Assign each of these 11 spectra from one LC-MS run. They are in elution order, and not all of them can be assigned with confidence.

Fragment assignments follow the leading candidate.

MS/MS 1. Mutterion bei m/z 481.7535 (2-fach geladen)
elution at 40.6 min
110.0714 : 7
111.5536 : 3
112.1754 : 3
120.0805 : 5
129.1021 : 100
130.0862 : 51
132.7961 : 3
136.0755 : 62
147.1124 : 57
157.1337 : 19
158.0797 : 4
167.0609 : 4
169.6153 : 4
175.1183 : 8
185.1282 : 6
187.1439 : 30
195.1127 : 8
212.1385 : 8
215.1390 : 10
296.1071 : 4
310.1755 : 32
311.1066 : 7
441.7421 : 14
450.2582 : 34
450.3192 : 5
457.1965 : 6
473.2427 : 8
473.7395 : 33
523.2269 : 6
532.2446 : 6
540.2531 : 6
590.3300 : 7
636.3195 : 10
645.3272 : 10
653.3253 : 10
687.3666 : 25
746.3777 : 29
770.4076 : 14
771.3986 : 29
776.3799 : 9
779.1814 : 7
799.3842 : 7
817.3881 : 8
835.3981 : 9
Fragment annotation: 129.1021 y1-H2O; 130.0862 y1-NH3; 136.0755 Y immonium; 147.1124 y1; 212.1385 b2-CH4SO; 310.1755 y2; 473.2427 precursor-NH3++; 523.2269 b4-NH3; 540.2531 b4; 653.3253 b5; 687.3666 y5; 770.4076 y6-CH4SO; 799.3842 b6-NH3; 817.3881 y6-NH3
Candidates, best first: {"KM(ox)YTLYK": "98%"}

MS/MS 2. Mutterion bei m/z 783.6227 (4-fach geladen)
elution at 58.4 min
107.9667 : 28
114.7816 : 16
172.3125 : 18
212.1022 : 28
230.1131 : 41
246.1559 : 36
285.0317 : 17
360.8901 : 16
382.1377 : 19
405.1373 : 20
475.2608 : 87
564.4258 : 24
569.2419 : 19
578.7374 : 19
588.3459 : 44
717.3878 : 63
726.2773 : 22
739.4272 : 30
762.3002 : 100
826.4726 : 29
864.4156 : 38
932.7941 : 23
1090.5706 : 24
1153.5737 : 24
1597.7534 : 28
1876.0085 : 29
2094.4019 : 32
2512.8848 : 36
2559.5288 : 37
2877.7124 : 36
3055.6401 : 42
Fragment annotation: 212.1022 b2-H2O; 230.1131 b2; 246.1559 y2; 475.2608 y4; 588.3459 y5; 717.3878 y6; 762.3002 b6; 864.4156 y7
Candidates, best first: {"TQM(ox)EQQPNVDVRPQLAQC(cam)QM(ox)ELTQAR": "90%"}

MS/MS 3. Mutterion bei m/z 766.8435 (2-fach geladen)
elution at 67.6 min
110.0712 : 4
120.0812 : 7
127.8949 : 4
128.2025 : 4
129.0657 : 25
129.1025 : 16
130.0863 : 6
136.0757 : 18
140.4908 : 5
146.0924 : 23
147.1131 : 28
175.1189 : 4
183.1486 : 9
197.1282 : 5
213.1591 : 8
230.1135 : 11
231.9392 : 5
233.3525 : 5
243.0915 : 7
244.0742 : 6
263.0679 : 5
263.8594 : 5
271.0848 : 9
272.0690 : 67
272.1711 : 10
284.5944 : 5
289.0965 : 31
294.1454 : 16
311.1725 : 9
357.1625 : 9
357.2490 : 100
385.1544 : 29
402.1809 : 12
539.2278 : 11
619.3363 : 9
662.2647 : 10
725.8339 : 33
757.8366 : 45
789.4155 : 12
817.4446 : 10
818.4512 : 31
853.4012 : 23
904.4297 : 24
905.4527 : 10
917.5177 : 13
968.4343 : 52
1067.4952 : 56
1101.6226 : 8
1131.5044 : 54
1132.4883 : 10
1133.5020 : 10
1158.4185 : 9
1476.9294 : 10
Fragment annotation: 120.0812 F immonium; 129.1025 y1-H2O; 130.0863 y1-NH3; 136.0757 Y immonium; 147.1131 y1; 271.0848 b2-H2O; 272.0690 b2-NH3; 289.0965 b2; 357.2490 y3; 385.1544 b3-NH3; 402.1809 b3; 619.3363 y5; 662.2647 b5-H2O; 757.8366 precursor-H2O++; 789.4155 y7-CH4SO; 853.4012 y7; 968.4343 y8; 1131.5044 y9; 1158.4185 b9-H2O
Candidates, best first: {"QC(cam)IYDSM(ox)FDPLK": "99%"}

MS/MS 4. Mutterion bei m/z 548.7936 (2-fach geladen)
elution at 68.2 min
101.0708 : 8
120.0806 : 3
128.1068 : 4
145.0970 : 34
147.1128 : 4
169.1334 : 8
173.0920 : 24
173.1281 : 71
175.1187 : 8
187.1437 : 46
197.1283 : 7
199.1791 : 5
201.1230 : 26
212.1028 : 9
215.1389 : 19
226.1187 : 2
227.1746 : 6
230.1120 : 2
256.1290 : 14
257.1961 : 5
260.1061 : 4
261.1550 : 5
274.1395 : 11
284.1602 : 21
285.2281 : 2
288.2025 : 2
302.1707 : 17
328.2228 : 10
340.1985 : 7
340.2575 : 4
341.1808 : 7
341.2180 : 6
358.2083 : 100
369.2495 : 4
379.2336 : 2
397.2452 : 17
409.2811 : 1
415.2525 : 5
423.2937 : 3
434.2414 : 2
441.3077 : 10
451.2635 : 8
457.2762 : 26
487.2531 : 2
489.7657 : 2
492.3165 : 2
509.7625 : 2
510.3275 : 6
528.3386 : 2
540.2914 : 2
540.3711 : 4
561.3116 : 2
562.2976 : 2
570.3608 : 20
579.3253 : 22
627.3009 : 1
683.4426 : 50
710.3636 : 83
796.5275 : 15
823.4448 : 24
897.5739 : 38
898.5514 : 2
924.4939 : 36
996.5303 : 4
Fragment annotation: 101.0708 Q immonium; 145.0970 a2; 173.0920 b2; 175.1187 y1; 256.1290 b3-H2O; 274.1395 b3; 288.2025 y2; 434.2414 y3-NH3; 451.2635 y3; 561.3116 y4-H2O; 562.2976 y4-NH3; 579.3253 y4; 710.3636 y5; 823.4448 y6; 924.4939 y7
Candidates, best first: {"TATIMQYLR": "99%"}
Probable co-eluting peptide: SITILLVPNK (2+, m/z 549.35): 147.1128 y1; 201.1230 b2; 261.1550 y2; 302.1707 b3; 358.2083 y3; 415.2525 b4; 457.2762 y4; 528.3386 b5; 570.3608 y5; 683.4426 y6; 796.5275 y7; 897.5739 y8

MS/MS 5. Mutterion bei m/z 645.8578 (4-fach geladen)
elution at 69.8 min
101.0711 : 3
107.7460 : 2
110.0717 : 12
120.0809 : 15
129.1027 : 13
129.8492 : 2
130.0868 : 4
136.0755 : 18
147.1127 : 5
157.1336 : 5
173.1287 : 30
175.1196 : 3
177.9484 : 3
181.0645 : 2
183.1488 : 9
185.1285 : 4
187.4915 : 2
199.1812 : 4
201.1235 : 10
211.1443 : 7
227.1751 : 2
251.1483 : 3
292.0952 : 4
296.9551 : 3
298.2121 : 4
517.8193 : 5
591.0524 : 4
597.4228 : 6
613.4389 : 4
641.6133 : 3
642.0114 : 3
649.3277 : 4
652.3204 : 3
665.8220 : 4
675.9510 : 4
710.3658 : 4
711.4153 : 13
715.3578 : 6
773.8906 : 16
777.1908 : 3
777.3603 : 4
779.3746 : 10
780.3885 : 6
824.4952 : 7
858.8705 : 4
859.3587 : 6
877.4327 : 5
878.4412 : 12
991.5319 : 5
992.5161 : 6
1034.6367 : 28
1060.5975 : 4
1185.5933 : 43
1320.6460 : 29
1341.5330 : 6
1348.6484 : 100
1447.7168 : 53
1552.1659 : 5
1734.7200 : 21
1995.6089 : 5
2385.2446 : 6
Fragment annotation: 110.0717 H immonium; 129.1027 y1-H2O; 130.0868 y1-NH3; 136.0755 Y immonium; 147.1127 y1; 173.1287 int LS-CO; 183.1488 int PL-CO; 199.1812 int LL-CO; 201.1235 int LS; 211.1443 int PL; 227.1751 int LL; 517.8193 y9++; 665.8220 b13-H2O++; 711.4153 y6; 715.3578 b14-H2O++; 773.8906 b15++; 824.4952 y7; 1034.6367 y9; 1185.5933 b12; 1320.6460 a13; 1348.6484 b13; 1447.7168 b14
Candidates, best first: {"KGTLSTTGHSTNYVVPLLLNTHVK": "90%"}

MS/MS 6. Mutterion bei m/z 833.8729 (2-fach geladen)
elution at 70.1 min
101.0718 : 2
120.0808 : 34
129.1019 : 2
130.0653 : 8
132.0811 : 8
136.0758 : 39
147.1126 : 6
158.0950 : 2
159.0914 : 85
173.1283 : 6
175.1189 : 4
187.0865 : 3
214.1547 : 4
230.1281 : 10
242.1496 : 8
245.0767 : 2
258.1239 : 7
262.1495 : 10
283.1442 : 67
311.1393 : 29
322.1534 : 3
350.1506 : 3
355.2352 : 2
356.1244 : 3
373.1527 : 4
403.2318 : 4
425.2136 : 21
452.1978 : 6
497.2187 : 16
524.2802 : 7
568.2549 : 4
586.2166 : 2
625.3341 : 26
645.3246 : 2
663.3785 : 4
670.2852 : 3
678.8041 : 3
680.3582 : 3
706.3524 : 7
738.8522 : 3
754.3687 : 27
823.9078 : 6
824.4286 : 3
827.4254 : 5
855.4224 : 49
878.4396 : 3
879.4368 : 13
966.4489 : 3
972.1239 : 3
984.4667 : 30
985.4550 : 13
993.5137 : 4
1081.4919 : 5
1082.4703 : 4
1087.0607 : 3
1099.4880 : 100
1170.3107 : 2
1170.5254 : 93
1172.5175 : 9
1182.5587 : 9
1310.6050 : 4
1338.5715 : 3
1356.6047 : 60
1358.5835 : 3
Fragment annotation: 120.0808 F immonium; 136.0758 Y immonium; 158.0950 y1-NH3; 159.0914 W immonium; 175.1189 y1; 230.1281 int WA-CO; 245.0767 int DE; 258.1239 int WA; 262.1495 y2; 283.1442 a2; 311.1393 b2; 322.1534 int YW-CO; 350.1506 int YW; 373.1527 int WAD; 425.2136 y3; 497.2187 b3; 524.2802 y4; 568.2549 b4; 625.3341 y5; 670.2852 y11-NH3++; 678.8041 y11++; 754.3687 y6; 855.4224 y7; 966.4489 y8-H2O; 984.4667 y8; 1081.4919 y9-H2O; 1082.4703 y9-NH3; 1099.4880 y9; 1170.5254 y10; 1356.6047 y11
Candidates, best first: {"FYWADETETVYSR": "99%"}

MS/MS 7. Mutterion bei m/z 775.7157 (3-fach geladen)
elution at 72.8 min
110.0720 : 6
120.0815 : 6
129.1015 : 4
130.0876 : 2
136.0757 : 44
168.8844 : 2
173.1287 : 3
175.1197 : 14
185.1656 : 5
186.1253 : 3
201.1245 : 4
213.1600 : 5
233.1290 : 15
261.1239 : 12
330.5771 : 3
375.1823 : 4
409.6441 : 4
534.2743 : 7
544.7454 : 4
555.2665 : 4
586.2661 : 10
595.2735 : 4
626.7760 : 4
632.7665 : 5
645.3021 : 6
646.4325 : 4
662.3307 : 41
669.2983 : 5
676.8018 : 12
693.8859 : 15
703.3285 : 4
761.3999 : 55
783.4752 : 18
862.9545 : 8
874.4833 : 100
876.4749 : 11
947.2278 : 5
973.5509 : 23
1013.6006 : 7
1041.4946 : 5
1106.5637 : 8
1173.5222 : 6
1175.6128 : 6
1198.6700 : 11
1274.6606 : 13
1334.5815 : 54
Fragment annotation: 110.0720 H immonium; 136.0757 Y immonium; 173.1287 int TV-CO; 175.1197 y1; 185.1656 int VL-CO; 201.1245 int TV; 213.1600 int VL; 233.1290 a2; 261.1239 b2; 534.2743 y4; 645.3021 y5-NH3; 662.3307 y5; 676.8018 b11++; 761.3999 y6; 874.4833 y7; 973.5509 y8; 1334.5815 b11-H2O
Candidates, best first: {"YPTLYHQSM(ox)NTVLVQEMVR": "90%"}

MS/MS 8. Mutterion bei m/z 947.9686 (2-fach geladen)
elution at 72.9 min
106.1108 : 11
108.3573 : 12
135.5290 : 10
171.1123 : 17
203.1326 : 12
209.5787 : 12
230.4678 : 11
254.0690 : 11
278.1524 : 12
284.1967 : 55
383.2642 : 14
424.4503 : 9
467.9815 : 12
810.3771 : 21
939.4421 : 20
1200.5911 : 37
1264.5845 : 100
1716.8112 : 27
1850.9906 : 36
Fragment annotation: 171.1123 b2; 278.1524 y2; 284.1967 b3; 383.2642 b4; 810.3771 y7; 1200.5911 y11-CH4SO; 1264.5845 y11
Candidates, best first: {"GIIVM(ox)TPDLENVM(ox)TAMK": "85%"}

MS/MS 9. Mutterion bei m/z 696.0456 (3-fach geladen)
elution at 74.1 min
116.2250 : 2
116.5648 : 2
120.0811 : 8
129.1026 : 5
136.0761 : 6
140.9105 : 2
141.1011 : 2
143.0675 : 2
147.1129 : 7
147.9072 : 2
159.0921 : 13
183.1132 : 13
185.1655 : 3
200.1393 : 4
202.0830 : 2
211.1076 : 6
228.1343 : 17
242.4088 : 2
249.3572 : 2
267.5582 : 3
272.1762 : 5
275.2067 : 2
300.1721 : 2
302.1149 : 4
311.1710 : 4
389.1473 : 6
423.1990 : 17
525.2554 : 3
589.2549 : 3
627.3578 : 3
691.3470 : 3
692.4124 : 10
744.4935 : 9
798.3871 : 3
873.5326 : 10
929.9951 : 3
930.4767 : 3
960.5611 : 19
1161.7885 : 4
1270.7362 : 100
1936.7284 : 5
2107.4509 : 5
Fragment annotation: 129.1026 y1-H2O; 147.1129 y1; 159.0921 W immonium; 200.1393 a2; 202.0830 int NS; 211.1076 b2-NH3; 228.1343 b2; 272.1762 int WL-CO; 275.2067 y2; 300.1721 int WL; 302.1149 int DW; 311.1710 int PNV; 389.1473 int SDW; 627.3578 y12-NH3++; 692.4124 y13++; 744.4935 y7; 798.3871 b7-H2O; 873.5326 y8; 929.9951 y17++; 960.5611 y9; 1270.7362 y12
Candidates, best first: {"LNSSDWLPNVSEASVVLKK": "90%"}

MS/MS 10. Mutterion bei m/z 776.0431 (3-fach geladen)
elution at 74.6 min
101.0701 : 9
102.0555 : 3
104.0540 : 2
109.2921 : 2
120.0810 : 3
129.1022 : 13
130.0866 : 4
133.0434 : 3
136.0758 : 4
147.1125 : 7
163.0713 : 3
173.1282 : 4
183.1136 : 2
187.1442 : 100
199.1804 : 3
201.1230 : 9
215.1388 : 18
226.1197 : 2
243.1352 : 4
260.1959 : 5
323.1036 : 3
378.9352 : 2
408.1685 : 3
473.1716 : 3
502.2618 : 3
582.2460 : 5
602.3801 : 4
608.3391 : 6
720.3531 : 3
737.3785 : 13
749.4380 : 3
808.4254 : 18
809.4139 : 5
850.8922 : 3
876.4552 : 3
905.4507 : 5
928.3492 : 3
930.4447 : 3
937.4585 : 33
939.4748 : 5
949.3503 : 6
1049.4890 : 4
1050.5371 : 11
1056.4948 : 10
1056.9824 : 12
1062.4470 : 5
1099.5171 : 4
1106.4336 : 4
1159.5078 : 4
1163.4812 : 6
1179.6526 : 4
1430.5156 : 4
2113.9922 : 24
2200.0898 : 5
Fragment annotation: 101.0701 Q immonium; 102.0555 E immonium; 104.0540 M immonium; 129.1022 y1-H2O; 130.0866 y1-NH3; 136.0758 Y immonium; 147.1125 y1; 187.1442 a2; 215.1388 b2; 243.1352 int LE; 260.1959 y2; 582.2460 b10++; 608.3391 y5; 720.3531 y6-NH3; 737.3785 y6; 808.4254 y7; 809.4139 y14-H2O++; 850.8922 b15-H2O++; 937.4585 y8; 1050.5371 y9; 1056.4948 y18++; 1163.4812 b10
Candidates, best first: {"TIDDMDKTQDLLEAENAYLK": "90%"}

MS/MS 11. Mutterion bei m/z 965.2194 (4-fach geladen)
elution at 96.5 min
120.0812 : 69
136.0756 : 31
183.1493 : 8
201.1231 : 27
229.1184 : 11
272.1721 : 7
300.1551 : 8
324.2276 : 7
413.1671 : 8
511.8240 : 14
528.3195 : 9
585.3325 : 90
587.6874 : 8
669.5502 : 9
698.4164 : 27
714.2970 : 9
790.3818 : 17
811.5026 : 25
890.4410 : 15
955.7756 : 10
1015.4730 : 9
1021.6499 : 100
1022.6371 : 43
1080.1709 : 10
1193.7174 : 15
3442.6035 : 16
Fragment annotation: 120.0812 F immonium; 136.0756 Y immonium; 201.1231 int VT; 229.1184 int VE; 324.2276 int PLI; 528.3195 y5; 585.3325 y6; 698.4164 y7; 811.5026 y8; 1021.6499 y10; 1193.7174 y12
Candidates, best first: {"GSKDEC(cam)IVEC(cam)AYVESDVTEAQFFATPLILGPQGVK": "60%"}

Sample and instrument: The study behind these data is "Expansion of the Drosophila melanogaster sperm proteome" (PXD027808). Taxon: Drosophila melanogaster. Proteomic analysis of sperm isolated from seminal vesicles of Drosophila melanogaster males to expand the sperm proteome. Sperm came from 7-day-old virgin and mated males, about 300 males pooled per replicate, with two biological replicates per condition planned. Recorded for this sample: strain: w1118; material: sperm from seminal vesicles; time: 7 days old; medium: cornmeal medium. The peptides come from proteins digested with trypsin. The instrument was Q Exactive.